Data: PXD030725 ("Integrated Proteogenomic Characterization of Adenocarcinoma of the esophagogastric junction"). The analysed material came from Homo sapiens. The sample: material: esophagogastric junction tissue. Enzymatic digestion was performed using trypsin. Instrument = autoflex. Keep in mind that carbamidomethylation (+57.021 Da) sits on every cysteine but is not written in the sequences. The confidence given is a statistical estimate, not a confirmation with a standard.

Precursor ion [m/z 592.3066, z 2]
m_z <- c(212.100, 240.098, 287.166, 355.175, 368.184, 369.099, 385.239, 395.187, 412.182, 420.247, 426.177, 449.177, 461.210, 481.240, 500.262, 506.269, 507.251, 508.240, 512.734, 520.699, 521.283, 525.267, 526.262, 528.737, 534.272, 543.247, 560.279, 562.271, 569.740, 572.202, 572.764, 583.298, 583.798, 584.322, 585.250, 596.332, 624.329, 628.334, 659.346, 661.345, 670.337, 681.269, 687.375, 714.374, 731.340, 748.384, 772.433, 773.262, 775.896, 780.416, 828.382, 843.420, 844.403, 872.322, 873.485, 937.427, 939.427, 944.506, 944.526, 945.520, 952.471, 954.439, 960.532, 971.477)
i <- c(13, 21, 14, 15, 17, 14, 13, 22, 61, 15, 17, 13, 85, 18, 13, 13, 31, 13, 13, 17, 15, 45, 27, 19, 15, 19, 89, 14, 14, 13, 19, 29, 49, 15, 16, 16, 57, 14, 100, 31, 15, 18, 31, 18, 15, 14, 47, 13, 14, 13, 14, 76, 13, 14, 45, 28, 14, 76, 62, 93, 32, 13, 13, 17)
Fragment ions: 659.346 y7 | 560.279 y6 | 461.210 y5 | 944.506 y10 | 412.182 b4 | 624.329 b6 | 583.798 prec-NH3++ | 772.433 y8 | 873.485 y9 | 525.267 b5 | 952.471 b10 | 507.251 b5-H2O | 583.298 prec-H2O++ | 240.098 b2 | 543.247 y6-NH3 | 508.240 b5-NH3 | 780.416 b8 | 212.100 a2
Suggested sequence: QE[Dehydrated]ATLVVGGDGR (0.85); none of these (0.15)
Modifications: dehydration on E2 | Calculated monoisotopic mass: 1182.5993 Da | Share of listed intensity explained: 47% | Bond coverage: 8 of 11 | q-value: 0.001 | Species: Homo sapiens | Stretches of unproven order: Q1-E2, G9-D10, G11-R12